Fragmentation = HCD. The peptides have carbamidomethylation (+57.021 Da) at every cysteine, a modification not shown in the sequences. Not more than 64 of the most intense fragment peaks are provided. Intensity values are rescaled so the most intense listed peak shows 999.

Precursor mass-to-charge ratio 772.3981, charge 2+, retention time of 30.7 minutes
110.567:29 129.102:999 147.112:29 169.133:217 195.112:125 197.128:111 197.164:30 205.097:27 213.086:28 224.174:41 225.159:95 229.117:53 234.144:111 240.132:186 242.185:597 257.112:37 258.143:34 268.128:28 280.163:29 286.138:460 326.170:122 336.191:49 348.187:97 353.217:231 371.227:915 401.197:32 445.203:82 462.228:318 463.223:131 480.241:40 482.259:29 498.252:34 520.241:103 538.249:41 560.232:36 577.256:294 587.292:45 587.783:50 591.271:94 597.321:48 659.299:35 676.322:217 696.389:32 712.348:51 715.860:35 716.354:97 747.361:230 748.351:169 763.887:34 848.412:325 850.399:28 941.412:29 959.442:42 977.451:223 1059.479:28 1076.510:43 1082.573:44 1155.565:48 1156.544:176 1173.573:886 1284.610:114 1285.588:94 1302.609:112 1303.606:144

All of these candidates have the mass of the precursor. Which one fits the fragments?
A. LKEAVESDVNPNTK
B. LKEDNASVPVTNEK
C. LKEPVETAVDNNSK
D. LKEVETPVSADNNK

C.

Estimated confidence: 0.99
Fragment matches:
  129.102 y1-H2O
  147.112 y1
  169.133 internal PV-CO
  197.128 internal PV
  224.174 b2-H2O
  225.159 b2-NH3
  229.117 internal VE
  234.144 y2
  240.132 internal KE-H2O
  242.185 b2
  258.143 internal KE
  286.138 internal AVD
  326.170 internal EPV
  348.187 y3
  353.217 b3-H2O
  371.227 b3
  445.203 y4-NH3
  462.228 y4
  498.252 internal PVETA
  560.232 y5-NH3
  577.256 y5
  587.292 y11++
  597.321 internal PVETAV
  659.299 y6-NH3
  676.322 y6
  696.389 b6
  715.860 y13++
  747.361 y7
  763.887 prec-NH3++
  848.412 y8
  959.442 y9-H2O
  977.451 y9
  1059.479 y10-NH3
  1076.510 y10
  1082.573 b10
  1155.565 y11-H2O
  1156.544 y11-NH3
  1173.573 y11
  1284.610 y12-H2O
  1285.588 y12-NH3
  1302.609 y12
  1303.606 y12 iso1